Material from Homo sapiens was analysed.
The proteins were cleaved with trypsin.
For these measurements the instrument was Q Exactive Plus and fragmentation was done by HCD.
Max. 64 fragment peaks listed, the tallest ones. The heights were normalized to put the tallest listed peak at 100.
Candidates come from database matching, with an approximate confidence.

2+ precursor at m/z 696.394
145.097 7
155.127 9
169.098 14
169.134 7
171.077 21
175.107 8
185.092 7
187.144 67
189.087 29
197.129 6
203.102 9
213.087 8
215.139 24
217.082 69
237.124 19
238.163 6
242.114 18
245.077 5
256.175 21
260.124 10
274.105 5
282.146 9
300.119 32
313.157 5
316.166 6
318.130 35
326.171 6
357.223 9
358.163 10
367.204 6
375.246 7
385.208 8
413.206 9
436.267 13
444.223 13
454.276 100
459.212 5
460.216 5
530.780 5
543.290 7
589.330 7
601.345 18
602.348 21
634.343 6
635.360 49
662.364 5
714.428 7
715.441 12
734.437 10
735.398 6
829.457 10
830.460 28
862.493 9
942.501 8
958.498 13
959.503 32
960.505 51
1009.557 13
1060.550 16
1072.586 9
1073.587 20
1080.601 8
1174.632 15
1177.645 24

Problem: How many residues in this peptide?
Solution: A total of 12 residues.

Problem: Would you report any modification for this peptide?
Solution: Yes, it is modified: a heavy SILAC label on R12.

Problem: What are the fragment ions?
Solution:
- y3 +PPR[Label:13C(6)], 375.25
- y5 +PY, 635.36
- y6 +V, 734.44
- y7 +Q, 862.49
- y8 +F, 1009.56
- y9 +A, 1080.60
- y10 +P, 1177.65
- y10^2, 589.33
- b2 +TL, 215.14
- b2-18, 197.13
- a2, 187.14
- int PAF, 316.17
- int PAFQ, 444.22

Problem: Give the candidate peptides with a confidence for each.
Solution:
* TLPAFQVPYPPR[Label:13C(6)] 99%

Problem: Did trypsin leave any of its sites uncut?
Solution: No.

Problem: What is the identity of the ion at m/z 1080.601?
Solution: What appears at m/z 1080.601 is y9, namely the last 9 residues (AFQVPYPPR), charge 1+.

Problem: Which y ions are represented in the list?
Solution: y3, y5, y6, y7, y8, y9 and y10.